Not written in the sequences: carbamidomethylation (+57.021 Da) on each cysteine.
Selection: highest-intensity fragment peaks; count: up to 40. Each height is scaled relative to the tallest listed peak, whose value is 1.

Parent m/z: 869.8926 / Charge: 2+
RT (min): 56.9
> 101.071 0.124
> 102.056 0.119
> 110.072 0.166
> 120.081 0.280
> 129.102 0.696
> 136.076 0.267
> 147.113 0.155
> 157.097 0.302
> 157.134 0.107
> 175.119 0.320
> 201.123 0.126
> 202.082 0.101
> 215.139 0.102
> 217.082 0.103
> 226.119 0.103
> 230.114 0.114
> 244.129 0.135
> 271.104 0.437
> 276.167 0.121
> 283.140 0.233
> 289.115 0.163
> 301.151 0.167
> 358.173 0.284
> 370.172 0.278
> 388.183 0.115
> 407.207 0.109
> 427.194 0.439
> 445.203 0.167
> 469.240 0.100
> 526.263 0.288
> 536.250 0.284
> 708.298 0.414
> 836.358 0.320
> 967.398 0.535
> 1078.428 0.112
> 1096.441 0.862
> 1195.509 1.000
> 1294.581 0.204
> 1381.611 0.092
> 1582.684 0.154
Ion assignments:
y1	175.119
y2	276.167
y3	407.207
y4	536.250
y6	708.298
y7	836.358
y8	967.398
y9	1096.441
y10	1195.509
y11	1294.581
y12	1381.611
y15	1582.684
b1	157.097
b2	244.129
b3	301.151
b4	358.173
b5	445.203
y9-H2O	1078.428
b2-H2O	226.119
b3-H2O	283.140
b5-H2O	427.194
b6-H2O	526.263
a1	129.102
int. SGG	202.082
int. SGGS	289.115
Q immonium	101.071
E immonium	102.056
Assignment: [Carbamyl]-ISGGSVVEMQGDEMTR
Match probability: 0.99
Formula: C68H115N21O28S2
Mass error: +2.6 ppm
Share of listed intensity explained: 77%
Protein match: Isocitrate dehydrogenase [NADP] cytoplasmic (IDH1, O75874)
Order taken from the database: G11-D12

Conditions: Taxonomy: Homo sapiens. Experimental condition: material: liver tissue; method: LC-MS/MS, Q Exactive HF. Proteolysis was carried out with trypsin. Precursor fragmentation: HCD.